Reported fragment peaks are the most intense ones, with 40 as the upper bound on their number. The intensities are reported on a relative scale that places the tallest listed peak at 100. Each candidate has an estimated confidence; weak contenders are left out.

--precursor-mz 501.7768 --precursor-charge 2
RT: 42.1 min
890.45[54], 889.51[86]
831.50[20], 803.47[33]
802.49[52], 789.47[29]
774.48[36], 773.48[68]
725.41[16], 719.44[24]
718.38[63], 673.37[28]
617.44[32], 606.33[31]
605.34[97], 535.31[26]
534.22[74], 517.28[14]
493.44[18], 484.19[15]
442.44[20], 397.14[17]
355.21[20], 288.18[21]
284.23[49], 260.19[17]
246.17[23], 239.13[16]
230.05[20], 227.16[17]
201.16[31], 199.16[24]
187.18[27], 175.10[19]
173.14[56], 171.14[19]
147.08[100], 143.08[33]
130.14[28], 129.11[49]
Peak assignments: 147.08: y1 +K, 260.19: y2 +L, 673.37: y6, 802.49: y7 +E, 889.51: y8 +S, 201.16: b2 +LS, 129.11: y1-H2O, 355.21: y3-H2O, 725.41: b7-H2O, 173.14: a2, 803.47: y7 isotope, 890.45: y8 isotope
Best match: LSENDALLK
Match confidence: 99%
Modified residues: none; Error: -0.3 ppm; Share of listed intensity explained: 38%; Bonds covered: 5 of 8; Stretches of unproven order: N4-L7

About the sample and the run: Digestion: trypsin. Fragmentation by HCD; spectra measured on Orbitrap Fusion. Fragment tolerance: 0.5 m/z.